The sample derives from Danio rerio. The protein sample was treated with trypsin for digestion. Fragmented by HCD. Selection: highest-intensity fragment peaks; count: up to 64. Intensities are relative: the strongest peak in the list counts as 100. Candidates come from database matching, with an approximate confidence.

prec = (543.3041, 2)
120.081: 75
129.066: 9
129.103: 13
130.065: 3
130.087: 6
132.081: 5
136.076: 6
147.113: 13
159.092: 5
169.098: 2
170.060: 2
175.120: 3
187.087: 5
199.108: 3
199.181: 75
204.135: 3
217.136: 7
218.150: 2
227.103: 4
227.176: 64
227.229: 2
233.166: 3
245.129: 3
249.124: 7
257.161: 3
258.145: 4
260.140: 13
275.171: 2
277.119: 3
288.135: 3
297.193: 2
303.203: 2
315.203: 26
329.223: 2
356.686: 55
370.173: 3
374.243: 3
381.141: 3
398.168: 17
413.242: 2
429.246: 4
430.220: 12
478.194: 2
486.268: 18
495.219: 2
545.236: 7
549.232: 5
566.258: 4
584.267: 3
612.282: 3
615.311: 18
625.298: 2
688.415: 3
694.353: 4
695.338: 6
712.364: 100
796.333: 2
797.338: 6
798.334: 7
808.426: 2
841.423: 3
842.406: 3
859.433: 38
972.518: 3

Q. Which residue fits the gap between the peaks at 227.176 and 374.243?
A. Spacing 147.067 -> phenylalanine (F), residue mass 147.068.

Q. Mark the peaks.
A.
imm(F) 120.081
y1-H2O 129.103
y1-NH3 130.087
y1 147.113
int. PA 169.098
int. PE-CO 199.108
a2 199.181
int. FP-CO 217.136
y2 218.150
int. PE 227.103
b2 227.176
int. FP 245.129
y3-H2O 297.193
y3 315.203
y7++ 356.686
b3 374.243
int. PEGN 398.168
y4 429.246
y8++ 430.220
y5 486.268
int. PEGNP 495.219
int. PEGNPA 566.258
y6 615.311
y7-H2O 694.353
y7-NH3 695.338
y7 712.364
y8-H2O 841.423
y8-NH3 842.406
y8 859.433
y9 972.518

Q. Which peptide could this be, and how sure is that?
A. LLFPEGNPAK (confident)